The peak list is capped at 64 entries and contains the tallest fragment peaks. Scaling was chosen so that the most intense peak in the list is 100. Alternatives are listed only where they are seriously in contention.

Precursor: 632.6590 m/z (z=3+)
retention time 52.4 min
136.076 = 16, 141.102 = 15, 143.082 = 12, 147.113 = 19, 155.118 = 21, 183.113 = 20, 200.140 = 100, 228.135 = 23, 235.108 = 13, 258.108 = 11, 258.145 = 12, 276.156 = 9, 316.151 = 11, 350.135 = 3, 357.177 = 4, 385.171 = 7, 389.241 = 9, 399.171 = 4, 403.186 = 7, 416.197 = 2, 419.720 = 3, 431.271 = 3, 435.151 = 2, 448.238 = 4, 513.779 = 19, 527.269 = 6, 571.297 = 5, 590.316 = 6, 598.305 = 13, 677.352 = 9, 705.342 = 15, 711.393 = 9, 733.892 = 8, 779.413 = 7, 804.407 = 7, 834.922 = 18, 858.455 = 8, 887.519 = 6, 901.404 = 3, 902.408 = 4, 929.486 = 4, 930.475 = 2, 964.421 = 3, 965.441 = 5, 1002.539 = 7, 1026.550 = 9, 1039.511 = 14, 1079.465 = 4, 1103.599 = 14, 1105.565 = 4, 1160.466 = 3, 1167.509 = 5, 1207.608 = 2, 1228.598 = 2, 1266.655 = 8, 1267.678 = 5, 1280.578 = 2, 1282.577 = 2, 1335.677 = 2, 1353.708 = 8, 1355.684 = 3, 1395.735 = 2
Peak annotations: y1 +K = 147.11; y2 +E = 276.16; y3 +L = 389.24; y7 = 887.52; y8 +D = 1002.54; y9 +T = 1103.60; y10 +Y = 1266.66; y11++ +S = 677.35; y12++ +L = 733.89; y14++ +SD = 834.92; b2 +NI = 228.14; y2-H2O = 258.15; y11-H2O = 1335.68; a2 = 200.14; int(ISD) = 316.15; int(SDLS) = 403.19; imm. Y = 136.08
Candidate: NISDLSYTDQKEILEK
ID confidence: 99%
Formula: C82H134N20O31
Calculated mass: 1894.9524 Da
Precursor mass error: +1.5 ppm
Share of listed intensity explained: 48%
Backbone bonds with an ion: 10 of 15
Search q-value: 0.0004
Protein match: Ring-infected erythrocyte surface antigen (PF3D7_0102200, Q8I0U6)
Residues: 777-792
Residues whose order the peaks leave open: N1-I2, S3-D4, Q10-I13

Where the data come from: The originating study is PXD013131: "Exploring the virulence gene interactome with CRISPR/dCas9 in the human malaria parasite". Derived from Plasmodium falciparum 3D7. Recorded for this sample: strain: 3D7. Proteins were digested with trypsin. The instrument was Q Exactive HF-X, and the fragmentation method was HCD.